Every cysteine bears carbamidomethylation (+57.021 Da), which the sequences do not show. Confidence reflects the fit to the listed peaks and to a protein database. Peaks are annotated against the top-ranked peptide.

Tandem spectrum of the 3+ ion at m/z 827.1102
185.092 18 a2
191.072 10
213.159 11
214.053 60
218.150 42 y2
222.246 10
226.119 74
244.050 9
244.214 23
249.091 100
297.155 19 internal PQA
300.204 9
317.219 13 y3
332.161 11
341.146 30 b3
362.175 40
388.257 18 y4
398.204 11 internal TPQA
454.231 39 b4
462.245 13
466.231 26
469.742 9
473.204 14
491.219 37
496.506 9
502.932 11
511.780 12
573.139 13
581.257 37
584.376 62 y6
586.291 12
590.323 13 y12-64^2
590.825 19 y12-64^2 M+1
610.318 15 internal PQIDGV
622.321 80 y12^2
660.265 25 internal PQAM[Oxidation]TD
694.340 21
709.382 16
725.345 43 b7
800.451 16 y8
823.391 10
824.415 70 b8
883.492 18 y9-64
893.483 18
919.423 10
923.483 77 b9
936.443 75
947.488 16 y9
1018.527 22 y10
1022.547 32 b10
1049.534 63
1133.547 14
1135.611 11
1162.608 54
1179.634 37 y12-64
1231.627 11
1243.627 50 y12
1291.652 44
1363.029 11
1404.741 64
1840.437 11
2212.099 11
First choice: DPQIDGVVVVLTPQAM[Oxidation]TDPVAVAK
Assignment confidence: almost certain
Close rivals: -
Formula: C109H183N27O36S
Precursor error: +1.9 ppm
Backbone bonds with an ion: 14 of 23
Source protein: Acetyl-CoA synthetase, putative (EHI_178960, C4LUV9)
Position in protein: 369-392
Neutral mass: 2478.309 Da
Residues the ladder does not order: D1-Q3, D5-V7, L11-T12, P13-Q14, T17-D18, P19-V20, A23-K24

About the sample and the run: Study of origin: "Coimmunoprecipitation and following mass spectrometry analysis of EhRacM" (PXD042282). The sample was taken from Entamoeba histolytica HM-1:IMSS. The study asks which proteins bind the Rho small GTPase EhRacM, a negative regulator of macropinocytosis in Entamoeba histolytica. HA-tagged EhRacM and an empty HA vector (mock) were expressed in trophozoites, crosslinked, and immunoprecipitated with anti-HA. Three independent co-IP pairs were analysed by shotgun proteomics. Sample conditions: strain: HM-1:IMSS; material: trophozoites; genotype: HA-EhRacM overexpression; treatment: DSP crosslinking; medium: BIS medium; extract: anti-HA co-immunoprecipitation eluate. The protease used was trypsin. MS used: Orbitrap Fusion Lumos.